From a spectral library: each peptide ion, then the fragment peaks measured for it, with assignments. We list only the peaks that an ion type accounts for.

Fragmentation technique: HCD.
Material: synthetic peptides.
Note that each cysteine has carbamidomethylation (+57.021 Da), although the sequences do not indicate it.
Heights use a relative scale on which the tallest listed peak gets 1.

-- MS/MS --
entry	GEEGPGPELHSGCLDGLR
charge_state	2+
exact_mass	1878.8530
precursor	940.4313
m/z;Intensity;Ion
175.1181;0.093;y1
187.0706;0.082;b2
345.2236;0.514;y3
677.3336;0.178;y12^2
754.3677;1.000;y14^2
773.8742;0.081;y15-18^2
782.8799;0.864;y15^2
790.3829;0.129;y7
838.3940;0.132;y16-18^2
847.4028;0.432;y16^2
866.3856;0.101;b9
877.4156;0.242;y8
931.4246;0.517;precursor-18^2
1003.4448;0.190;b10
1014.4751;0.333;y9
1090.4781;0.083;b11
1127.5636;0.142;y10
1353.6520;0.190;y12
1535.6342;0.281;b15
Conf.: near certain

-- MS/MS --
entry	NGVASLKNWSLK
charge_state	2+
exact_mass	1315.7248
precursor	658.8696
m/z;Intensity;Ion
129.1022;0.525;y1-18
130.0865;0.231;y1-17
144.0765;0.106;a2
147.1129;0.386;y1
171.1123;0.106;int(VA)
172.0717;0.899;b2
201.1228;0.154;int(SL)
228.1347;0.098;int(GVA)
243.1431;0.163;a3
254.1138;0.123;b3-17
260.1967;0.224;y2
271.1400;0.941;b3
315.1672;0.099;int(GVAS)
347.2296;0.110;y3
523.8048;0.350;y9^2
533.3108;0.119;y4
573.3350;0.116;y10^2
601.8494;0.191;y11^2
647.3544;0.273;y5
649.8652;0.105;precursor-18^2
650.3605;0.361;precursor-17^2
775.4444;0.282;y6
888.5233;0.170;y7
975.5605;0.476;y8
1046.5997;1.000;y9
1057.5455;0.098;b10
Conf.: near certain